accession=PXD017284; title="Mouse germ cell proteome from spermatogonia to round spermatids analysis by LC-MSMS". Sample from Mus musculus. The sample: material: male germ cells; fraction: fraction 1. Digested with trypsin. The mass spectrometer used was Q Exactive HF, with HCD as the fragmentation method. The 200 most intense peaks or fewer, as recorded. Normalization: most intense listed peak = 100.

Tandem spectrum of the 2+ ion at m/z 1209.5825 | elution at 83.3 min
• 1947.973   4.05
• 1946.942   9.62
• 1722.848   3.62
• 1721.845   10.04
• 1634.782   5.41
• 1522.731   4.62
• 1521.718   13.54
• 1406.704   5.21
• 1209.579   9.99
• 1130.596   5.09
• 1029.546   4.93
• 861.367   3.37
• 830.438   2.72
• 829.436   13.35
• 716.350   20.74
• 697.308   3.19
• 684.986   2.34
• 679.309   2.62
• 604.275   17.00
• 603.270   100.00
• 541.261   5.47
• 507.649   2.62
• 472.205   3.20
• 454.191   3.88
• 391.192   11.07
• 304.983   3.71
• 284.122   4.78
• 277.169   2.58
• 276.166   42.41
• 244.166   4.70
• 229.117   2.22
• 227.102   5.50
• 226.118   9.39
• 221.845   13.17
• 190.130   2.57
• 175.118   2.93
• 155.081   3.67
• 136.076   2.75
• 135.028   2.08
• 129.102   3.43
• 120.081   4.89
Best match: TSGPEPQSLDEFTSLLIPDDTR
Chance of being right: 99%
Modifications: none | Elemental formula: C104H164N26O40 | Calculated mass: 2417.1598 Da | Share of listed intensity explained: 88% | Residues the ladder does not order: T1-E5, P6-Q7, E11-F12, S14-L15, P18-D19
Fragment ions:
120.081  immonium F
155.081  int(GP)
175.118  y1
226.118  int(PQ)
227.102  int(PE)
229.117  int(LD)
276.166  y2
277.169  y2+i
284.122  int(GPE)
391.192  y3
454.191  b5-H2O
472.205  b5
541.261  int(PQSLD)
603.270  y5
604.275  y5+i
679.309  b7-H2O
697.308  b7
716.350  y6
829.436  y7
830.438  y7+i
1029.546  y9
1130.596  y10
1209.579  precursor^2
1406.704  y12
1521.718  y13
1522.731  y13+i
1634.782  y14
1721.845  y15
1722.848  y15+i
1946.942  y17